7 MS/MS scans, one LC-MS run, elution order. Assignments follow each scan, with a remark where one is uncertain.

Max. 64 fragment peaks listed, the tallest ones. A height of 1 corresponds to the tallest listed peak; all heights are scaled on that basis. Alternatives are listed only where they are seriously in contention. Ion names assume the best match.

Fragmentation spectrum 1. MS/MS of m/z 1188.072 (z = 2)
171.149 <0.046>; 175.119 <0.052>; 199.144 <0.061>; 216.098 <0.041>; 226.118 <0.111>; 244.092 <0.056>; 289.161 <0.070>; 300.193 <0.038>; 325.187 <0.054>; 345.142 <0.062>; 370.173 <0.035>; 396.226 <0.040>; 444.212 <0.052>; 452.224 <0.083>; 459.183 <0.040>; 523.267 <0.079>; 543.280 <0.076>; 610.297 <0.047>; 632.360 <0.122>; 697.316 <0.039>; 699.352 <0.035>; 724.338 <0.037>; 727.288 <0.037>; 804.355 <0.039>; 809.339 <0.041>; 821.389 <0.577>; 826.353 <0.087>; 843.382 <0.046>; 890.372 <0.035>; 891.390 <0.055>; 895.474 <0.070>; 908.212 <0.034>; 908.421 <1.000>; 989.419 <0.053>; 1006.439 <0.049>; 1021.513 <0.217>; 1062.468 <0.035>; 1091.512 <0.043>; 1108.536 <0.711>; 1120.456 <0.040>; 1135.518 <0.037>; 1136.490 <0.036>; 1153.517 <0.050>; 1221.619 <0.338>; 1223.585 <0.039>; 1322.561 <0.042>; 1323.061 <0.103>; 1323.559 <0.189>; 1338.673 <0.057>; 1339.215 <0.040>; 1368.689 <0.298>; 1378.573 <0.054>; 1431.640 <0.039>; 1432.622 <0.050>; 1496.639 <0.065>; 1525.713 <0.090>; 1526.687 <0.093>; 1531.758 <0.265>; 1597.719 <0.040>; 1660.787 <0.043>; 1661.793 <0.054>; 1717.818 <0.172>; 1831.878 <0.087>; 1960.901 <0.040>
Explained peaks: 908.42 -> y8, 1108.54 -> y10, 821.39 -> y7, 1221.62 -> y11, 1368.69 -> y12, 1531.76 -> y13, 1021.51 -> y9, 1717.82 -> y15, 1831.88 -> y16, 826.35 -> b8-NH3, 452.22 -> y3, 523.27 -> y4, 543.28 -> b5, 289.16 -> y2, 345.14 -> internal TNE, 199.14 -> b2, 244.09 -> internal NE, 891.39 -> y8-NH3, 1661.79 -> y14 13C, 989.42 -> b9-NH3, 175.12 -> y1, 444.21 -> internal VTNE, 1153.52 -> b10, 1006.44 -> b9, 610.30 -> y5, 171.15 -> a2, 843.38 -> b8, 1091.51 -> y10-NH3, 1660.79 -> y14, 216.10 -> internal TN, 459.18 -> internal TNEN, 1960.90 -> y17, 396.23 -> b4-H2O, 697.32 -> b7-NH3, 804.36 -> y7-NH3, 300.19 -> b3, 1135.52 -> b10-H2O, 724.34 -> y6, 1136.49 -> b10-NH3, 370.17 -> internal PNSA
Top hit: VVTNENGEYFLSISPNSAYNR via the M+1 peak [firm, 99%]
PTMs: none

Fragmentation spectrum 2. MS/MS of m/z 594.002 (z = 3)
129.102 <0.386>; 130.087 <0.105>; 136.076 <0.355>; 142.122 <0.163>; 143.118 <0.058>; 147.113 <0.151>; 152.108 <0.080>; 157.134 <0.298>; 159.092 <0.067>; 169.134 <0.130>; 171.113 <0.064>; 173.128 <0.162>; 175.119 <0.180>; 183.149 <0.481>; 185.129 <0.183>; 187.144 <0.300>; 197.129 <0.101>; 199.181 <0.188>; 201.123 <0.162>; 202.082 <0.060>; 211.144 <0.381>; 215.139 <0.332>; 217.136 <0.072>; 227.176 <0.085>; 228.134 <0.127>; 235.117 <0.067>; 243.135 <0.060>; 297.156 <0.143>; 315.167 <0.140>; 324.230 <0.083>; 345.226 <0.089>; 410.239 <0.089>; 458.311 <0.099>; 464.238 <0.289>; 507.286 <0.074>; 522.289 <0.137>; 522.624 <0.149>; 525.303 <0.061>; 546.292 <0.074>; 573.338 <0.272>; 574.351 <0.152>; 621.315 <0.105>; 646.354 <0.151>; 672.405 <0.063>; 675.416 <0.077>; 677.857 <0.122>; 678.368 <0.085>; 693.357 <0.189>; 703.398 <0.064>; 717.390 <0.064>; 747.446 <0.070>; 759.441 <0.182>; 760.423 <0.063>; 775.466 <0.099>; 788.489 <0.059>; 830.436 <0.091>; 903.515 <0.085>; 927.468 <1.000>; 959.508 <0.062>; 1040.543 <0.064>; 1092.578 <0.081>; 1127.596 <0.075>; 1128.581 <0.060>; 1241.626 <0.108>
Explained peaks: 927.47 -> y7, 215.14 -> b2, 187.14 -> a2, 464.24 -> y7++, 693.36 -> y5, 175.12 -> y1, 522.62 -> y13+++ 13C, 297.16 -> internal INS-H2O, 315.17 -> internal INS, 522.29 -> y13+++, 677.86 -> y11++, 1241.63 -> y10, 621.32 -> y10++, 197.13 -> b2-H2O, 324.23 -> internal PLI, 1127.60 -> y9, 546.29 -> y4, 1040.54 -> y8, 525.30 -> internal PLINS
Top hit: LTPLINSIPHFEIER via the M+1 peak [firm, 99%]
PTMs: none

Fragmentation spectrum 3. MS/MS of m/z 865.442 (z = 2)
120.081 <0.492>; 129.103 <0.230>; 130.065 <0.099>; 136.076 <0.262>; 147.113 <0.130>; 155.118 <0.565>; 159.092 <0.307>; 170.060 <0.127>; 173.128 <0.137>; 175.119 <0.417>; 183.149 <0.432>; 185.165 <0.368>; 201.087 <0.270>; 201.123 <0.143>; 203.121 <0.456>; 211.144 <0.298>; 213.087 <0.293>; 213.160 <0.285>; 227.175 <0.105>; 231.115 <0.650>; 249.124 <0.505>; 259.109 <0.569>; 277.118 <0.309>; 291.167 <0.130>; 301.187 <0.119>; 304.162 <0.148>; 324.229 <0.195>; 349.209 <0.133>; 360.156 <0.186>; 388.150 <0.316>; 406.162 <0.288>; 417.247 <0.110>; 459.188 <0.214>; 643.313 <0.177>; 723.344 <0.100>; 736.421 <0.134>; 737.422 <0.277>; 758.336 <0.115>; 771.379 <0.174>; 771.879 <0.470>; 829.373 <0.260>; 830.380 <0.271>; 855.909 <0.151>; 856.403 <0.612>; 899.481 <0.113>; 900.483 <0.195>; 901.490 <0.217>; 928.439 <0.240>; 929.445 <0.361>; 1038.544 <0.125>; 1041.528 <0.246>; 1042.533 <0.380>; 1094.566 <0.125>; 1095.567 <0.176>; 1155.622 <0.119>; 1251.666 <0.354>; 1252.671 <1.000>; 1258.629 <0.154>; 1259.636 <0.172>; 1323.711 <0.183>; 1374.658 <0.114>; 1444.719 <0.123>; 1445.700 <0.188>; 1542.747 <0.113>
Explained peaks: 1252.67 -> y11 13C, 259.11 -> b2-H2O, 249.12 -> a2, 120.08 -> imm(F), 1042.53 -> y9 13C, 929.45 -> y8 13C, 1251.67 -> y11, 388.15 -> b3-H2O, 277.12 -> b2, 406.16 -> b3, 830.38 -> y7 13C, 136.08 -> imm(Y), 829.37 -> y7, 1041.53 -> y9, 928.44 -> y8, 129.10 -> y1-H2O, 901.49 -> b8 13C2, 459.19 -> b4-H2O, 324.23 -> internal PIL, 900.48 -> b8 13C, 643.31 -> y5, 855.91 -> precursor-NH3++, 349.21 -> y3, 147.11 -> y1, 758.34 -> y6, 899.48 -> b8
Top hit: EFEAPILVADYMTTK via the M+2 peak [firm, 99%]
PTMs: none

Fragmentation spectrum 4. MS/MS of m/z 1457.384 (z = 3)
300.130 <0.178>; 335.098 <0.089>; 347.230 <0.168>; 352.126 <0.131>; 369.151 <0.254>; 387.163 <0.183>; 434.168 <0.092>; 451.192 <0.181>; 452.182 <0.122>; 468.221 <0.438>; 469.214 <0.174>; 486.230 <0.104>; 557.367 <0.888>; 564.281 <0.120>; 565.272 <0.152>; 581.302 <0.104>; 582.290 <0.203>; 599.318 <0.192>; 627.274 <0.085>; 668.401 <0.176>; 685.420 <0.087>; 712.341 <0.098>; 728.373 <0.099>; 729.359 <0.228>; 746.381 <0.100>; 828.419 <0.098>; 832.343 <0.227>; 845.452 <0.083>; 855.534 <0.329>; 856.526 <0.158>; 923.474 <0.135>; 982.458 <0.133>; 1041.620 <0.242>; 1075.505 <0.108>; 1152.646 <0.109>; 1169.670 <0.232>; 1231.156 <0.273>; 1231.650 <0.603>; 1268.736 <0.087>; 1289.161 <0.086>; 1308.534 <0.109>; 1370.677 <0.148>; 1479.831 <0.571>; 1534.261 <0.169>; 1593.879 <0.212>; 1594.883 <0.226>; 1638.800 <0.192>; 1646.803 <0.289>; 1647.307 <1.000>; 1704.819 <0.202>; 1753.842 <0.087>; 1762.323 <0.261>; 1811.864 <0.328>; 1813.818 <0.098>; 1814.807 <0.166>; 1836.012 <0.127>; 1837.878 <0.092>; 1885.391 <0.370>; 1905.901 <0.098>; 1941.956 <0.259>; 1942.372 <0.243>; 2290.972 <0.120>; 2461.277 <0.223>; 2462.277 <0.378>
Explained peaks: 1647.31 -> y29++, 557.37 -> y5, 1231.65 -> y21++, 1479.83 -> y13, 468.22 -> b5-H2O, 2462.28 -> y21, 1885.39 -> y33++, 855.53 -> y8, 1811.86 -> y32++, 1762.32 -> y31++, 1941.96 -> y34++, 369.15 -> b4-H2O, 1041.62 -> y9, 1169.67 -> y10, 729.36 -> b7-NH3, 1594.88 -> y14 13C, 1593.88 -> y14, 582.29 -> b6-NH3, 1704.82 -> y30++, 599.32 -> b6, 1638.80 -> y29-NH3++, 387.16 -> b4, 300.13 -> b3, 668.40 -> y6-NH3, 1534.26 -> y27++, 347.23 -> y3, 1370.68 -> y23++, 1836.01 -> y16, 1152.65 -> y10-NH3, 1075.51 -> b10, 486.23 -> b5, 581.30 -> b6-H2O, 746.38 -> b7, 728.37 -> b7-H2O, 828.42 -> b8-NH3, 685.42 -> y6, 1268.74 -> y11, 1753.84 -> y31-NH3++, 1289.16 -> y22++, 627.27 -> internal PERED, 845.45 -> b8
Top hit: NQGSVLFVDDPEGGNVYDPEREDQ(deam)INPNVQWGLQPIISK via the M+2 peak [tentative, 50%]; else NQGSVLFVDDPEGGNVYDPEREDQIN(deam)PNVQWGLQPIISK via the M+2 peak [tentative, 40%]

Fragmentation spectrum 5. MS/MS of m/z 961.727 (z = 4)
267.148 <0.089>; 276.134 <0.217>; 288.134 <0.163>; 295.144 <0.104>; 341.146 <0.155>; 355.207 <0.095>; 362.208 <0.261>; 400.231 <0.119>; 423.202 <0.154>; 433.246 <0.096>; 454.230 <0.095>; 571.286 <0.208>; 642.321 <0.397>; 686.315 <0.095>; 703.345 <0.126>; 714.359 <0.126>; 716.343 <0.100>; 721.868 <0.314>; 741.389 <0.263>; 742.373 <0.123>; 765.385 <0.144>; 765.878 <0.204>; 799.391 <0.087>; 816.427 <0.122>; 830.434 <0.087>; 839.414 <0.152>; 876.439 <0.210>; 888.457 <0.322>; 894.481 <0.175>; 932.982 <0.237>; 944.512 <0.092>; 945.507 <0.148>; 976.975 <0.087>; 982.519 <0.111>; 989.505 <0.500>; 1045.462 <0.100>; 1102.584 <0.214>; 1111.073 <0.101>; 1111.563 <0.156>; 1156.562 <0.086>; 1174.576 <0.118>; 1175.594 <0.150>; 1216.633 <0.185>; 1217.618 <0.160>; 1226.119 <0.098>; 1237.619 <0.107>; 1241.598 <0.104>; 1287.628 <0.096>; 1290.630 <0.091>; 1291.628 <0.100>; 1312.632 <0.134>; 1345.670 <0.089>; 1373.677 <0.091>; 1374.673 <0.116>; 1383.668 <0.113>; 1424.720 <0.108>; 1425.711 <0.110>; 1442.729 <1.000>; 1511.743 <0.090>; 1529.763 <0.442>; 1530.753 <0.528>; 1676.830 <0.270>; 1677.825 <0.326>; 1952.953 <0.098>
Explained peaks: 1442.73 -> y13, 989.51 -> y9, 1529.76 -> y14, 642.32 -> y6, 1677.83 -> y15 13C, 888.46 -> y8, 721.87 -> y13++, 1676.83 -> y15, 741.39 -> y7, 362.21 -> b3, 276.13 -> internal FQ, 1102.58 -> y10, 571.29 -> y5, 1216.63 -> y11, 341.15 -> internal PEN, 423.20 -> internal FFQ, 765.39 -> y14++, 742.37 -> b14-H2O++, 1174.58 -> b11, 1425.71 -> y13-NH3, 1424.72 -> y13-H2O, 295.14 -> internal FF, 433.25 -> b4, 454.23 -> internal PENL, 355.21 -> y3, 1511.74 -> y14-H2O, 267.15 -> y2-NH3, 1345.67 -> y12
Top hit: TIFAAGNDDLRPVMSGVFFQFSPENLTFVATDAHK via the M+1 peak [fair, 70%]; else TIFAAGNDDLRPVMSGVFFQ(deam)FSPENLTFVATDAHK [speculative, 20%]
The extra dalton could be deamidation or an isotope peak.

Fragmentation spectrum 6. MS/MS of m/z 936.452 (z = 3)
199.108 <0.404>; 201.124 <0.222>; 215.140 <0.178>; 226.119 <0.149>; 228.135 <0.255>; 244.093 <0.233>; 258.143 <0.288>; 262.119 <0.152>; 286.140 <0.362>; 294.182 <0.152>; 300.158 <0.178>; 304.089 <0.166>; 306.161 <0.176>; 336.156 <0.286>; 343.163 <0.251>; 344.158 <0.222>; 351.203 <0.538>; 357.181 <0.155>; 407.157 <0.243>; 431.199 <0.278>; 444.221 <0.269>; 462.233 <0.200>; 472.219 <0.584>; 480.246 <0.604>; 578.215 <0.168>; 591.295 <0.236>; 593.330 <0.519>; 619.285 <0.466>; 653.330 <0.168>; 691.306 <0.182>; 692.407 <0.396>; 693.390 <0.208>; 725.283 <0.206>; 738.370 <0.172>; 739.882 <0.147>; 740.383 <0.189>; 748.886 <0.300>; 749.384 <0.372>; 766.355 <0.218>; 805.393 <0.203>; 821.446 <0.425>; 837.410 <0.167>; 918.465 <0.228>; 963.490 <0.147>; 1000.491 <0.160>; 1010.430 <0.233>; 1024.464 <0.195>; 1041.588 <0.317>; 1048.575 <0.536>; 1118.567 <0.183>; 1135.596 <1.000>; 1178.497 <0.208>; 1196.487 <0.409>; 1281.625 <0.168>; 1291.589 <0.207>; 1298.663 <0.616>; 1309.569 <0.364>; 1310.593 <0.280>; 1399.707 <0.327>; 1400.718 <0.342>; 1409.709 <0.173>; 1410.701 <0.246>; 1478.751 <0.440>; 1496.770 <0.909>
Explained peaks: 1135.60 -> y10, 1496.77 -> y13, 1298.66 -> y11, 480.25 -> y4, 472.22 -> b4, 351.20 -> y3, 1048.58 -> y9, 593.33 -> y5, 619.29 -> b5, 1478.75 -> y13-H2O, 821.45 -> y7, 1196.49 -> b10, 199.11 -> internal PT, 692.41 -> y6, 749.38 -> y13++ 13C, 1309.57 -> b11, 286.14 -> b3, 1400.72 -> y12 13C, 1399.71 -> y12, 748.89 -> y13++, 258.14 -> a3, 444.22 -> a4, 228.14 -> internal LN, 343.16 -> internal NEV, 591.30 -> a5, 1010.43 -> b8, 244.09 -> internal NE, 918.47 -> y8-NH3, 201.12 -> internal SL, 766.36 -> b6, 1178.50 -> b10-H2O, 462.23 -> y4-H2O, 740.38 -> y13-NH3++, 1118.57 -> y10-NH3, 1281.63 -> y11-NH3, 294.18 -> y2, 739.88 -> y13-H2O++
Top hit: N(deam)GIWFFDEGELPTYSLNEVIEGFK via the M+2 peak [good, 90%]
PTMs: deamidation on N1

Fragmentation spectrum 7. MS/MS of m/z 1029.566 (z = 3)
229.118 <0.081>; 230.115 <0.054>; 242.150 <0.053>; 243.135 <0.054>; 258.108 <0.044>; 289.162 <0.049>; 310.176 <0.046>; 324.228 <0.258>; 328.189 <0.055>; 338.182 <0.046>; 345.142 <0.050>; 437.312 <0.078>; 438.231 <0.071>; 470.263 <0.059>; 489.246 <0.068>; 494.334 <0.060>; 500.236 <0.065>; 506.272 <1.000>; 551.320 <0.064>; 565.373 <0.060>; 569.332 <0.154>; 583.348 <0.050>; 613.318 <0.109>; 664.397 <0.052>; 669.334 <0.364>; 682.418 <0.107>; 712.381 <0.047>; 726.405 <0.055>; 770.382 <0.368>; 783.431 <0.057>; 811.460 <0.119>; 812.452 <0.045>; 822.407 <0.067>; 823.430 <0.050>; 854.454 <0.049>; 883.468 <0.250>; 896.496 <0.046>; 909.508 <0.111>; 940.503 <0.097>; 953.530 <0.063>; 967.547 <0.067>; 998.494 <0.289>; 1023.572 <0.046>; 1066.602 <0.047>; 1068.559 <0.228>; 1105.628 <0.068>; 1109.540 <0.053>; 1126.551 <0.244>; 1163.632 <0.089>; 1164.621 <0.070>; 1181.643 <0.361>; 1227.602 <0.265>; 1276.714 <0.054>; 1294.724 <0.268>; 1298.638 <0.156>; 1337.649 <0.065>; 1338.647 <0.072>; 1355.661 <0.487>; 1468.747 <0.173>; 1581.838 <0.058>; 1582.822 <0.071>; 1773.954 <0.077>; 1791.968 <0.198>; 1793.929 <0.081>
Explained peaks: 506.27 -> y4, 1355.66 -> y12, 770.38 -> y6, 669.33 -> y5, 1181.64 -> b11, 998.49 -> y8, 1294.72 -> b12, 1227.60 -> y10, 324.23 -> internal IIP, 883.47 -> y7, 1126.55 -> y9, 1068.56 -> b10, 1791.97 -> y16, 1468.75 -> y13, 1298.64 -> y11, 569.33 -> b6, 811.46 -> b8, 682.42 -> b7, 940.50 -> b9, 1163.63 -> b11-H2O, 229.12 -> b2, 437.31 -> internal IIPI, 1773.95 -> y16-H2O, 1338.65 -> y12-NH3, 438.23 -> b5-H2O, 1164.62 -> b11-NH3, 489.25 -> y4-NH3, 500.24 -> internal LEEQ, 1337.65 -> y12-H2O, 551.32 -> b6-H2O, 494.33 -> internal PIILG, 565.37 -> internal PIILGA, 1581.84 -> y14, 328.19 -> b3, 230.12 -> internal TQ, 243.14 -> internal LE, 1276.71 -> b12-H2O, 1109.54 -> y9-NH3, 242.15 -> internal QI, 664.40 -> b7-H2O, 345.14 -> internal TQD, 338.18 -> y2, 896.50 -> y16++, 310.18 -> b3-H2O, 258.11 -> internal EQ
Top hit: EVVAGLLEEQIIPIILGATQDITYPAYR via the M+1 peak [firm, 99%]
PTMs: none

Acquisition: The sample was prepared from Maribacter sp. MAR_2009_72. Experimental condition: strain: MAR_2009_72 (DSM 29384); material: cells; medium: HaHa_100V with 0.3 g/L casamino acids; treatment: galactose; dose: 2 g/L; time: harvest at OD600 0.25. The protein sample was treated with trypsin for digestion. Tandem mass spectra were obtained on Q Exactive HF by means of HCD fragmentation.